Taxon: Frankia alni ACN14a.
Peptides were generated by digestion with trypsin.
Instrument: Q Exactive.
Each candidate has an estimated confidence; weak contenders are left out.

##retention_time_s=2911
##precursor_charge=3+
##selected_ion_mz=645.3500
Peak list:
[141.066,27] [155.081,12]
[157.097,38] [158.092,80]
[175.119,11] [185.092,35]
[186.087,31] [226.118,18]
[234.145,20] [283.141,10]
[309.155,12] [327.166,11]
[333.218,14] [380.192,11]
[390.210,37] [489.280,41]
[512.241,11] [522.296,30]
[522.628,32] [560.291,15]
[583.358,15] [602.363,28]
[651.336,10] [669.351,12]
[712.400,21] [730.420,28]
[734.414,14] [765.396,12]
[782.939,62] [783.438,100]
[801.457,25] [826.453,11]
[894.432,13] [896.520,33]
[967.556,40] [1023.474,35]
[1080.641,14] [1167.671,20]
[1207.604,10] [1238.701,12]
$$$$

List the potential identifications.
- NAPSPGATASLAIAEHIVSK (very high, 99%)

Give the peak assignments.
155.081 int. PG
157.097 int. PS-CO
158.092 a2
185.092 int. PS
186.087 b2
226.118 int. PGA
234.145 y2
283.141 b3
327.166 int. PGAT
333.218 y3
380.192 int. EHI
583.358 y5
712.400 y6
734.414 y15 2+
782.939 y16 2+
783.438 y7
826.453 y17 2+
896.520 y8
967.556 y9
1080.641 y10
1167.671 y11
1238.701 y12
Probable co-eluting peptide: VEHGLTQEELAQLVGASR (3+), giving y1 175.119, y4 390.210, y5 489.280, y6 602.363, y7 730.420, y8 801.457, b8 894.432, b9 1023.474